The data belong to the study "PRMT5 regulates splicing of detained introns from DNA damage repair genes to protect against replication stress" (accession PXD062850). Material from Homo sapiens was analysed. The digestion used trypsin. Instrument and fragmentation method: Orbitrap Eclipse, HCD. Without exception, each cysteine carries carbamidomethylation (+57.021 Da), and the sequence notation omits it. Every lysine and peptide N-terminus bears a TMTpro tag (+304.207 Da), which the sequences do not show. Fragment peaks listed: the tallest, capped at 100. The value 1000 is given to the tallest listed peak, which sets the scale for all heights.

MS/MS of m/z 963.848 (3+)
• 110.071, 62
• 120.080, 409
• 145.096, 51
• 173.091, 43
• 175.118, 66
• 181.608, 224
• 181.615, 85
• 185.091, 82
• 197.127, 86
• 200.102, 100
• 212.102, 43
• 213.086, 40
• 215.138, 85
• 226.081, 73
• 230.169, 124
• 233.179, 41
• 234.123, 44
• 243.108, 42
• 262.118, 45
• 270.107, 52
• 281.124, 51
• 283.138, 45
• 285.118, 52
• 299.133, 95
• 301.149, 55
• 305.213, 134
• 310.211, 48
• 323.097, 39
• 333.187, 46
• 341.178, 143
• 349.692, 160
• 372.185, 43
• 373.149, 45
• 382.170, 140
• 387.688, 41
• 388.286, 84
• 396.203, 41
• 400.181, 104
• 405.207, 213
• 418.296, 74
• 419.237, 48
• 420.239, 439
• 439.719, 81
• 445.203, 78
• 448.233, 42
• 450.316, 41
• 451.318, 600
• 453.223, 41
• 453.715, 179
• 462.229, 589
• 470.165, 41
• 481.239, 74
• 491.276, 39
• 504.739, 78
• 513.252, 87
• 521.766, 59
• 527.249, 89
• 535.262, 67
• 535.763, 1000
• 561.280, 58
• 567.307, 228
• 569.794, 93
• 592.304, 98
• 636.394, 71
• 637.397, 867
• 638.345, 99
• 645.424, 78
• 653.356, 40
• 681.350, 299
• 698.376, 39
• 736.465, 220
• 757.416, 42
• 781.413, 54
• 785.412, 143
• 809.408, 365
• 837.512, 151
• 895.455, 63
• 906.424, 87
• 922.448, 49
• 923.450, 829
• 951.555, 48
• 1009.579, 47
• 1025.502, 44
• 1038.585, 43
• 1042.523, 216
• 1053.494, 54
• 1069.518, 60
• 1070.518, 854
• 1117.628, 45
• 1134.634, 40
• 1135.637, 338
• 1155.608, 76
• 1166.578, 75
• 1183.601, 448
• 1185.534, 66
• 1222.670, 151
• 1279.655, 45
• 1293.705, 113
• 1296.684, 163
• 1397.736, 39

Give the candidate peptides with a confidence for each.
  DFNQNFILTAQASPSNTVWK	0.99

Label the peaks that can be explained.
637.397 (y2), 1070.518 (b6), 923.450 (b5), 451.318 (y1), 1183.601 (b7), 420.239 (b1), 120.080 (Imm-F), 809.408 (b4), 1135.637 (y7), 681.350 (b3), 567.307 (b2), 736.465 (y3), 1042.523 (a6), 1296.684 (b8), 837.512 (y4), 1222.670 (y8), 305.213 (intact tag), 1293.705 (y9), 400.181 (internal PSNT), 200.102 (internal AQ), 638.345 (y9-18(2+)), 299.133 (internal PSN), 906.424 (b5-17), 197.127 (internal LT-18), 215.138 (internal LT), 185.091 (internal SP), 1155.608 (a7), 1166.578 (b7-17), 895.455 (a5), 301.149 (internal TAQ), 1053.494 (b6-17), 781.413 (a4), 145.096 (internal TA-28), 281.124 (internal PSN-18), 951.555 (y5), 1117.628 (y7-18), 262.118 (internal FN), 1279.655 (b8-17), 283.138 (internal TAQ-18), 234.123 (internal FN-28), 1038.585 (y6), 372.185 (internal TAQA), 173.091 (internal TA), 243.108 (internal NQ), 653.356 (a3), 1397.736 (b9)

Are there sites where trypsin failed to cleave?
No missed sites.

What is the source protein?
NTF2-related export protein 1 (NXT1, Q9UKK6), residues 108 to 127.

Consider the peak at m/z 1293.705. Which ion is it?
m/z 1293.705 is identified as y9, representing the last 9 residues (ASPSNTVWK), charge 1+.

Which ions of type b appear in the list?
b1, b2, b3, b4, b5, b6, b7, b8 and b9.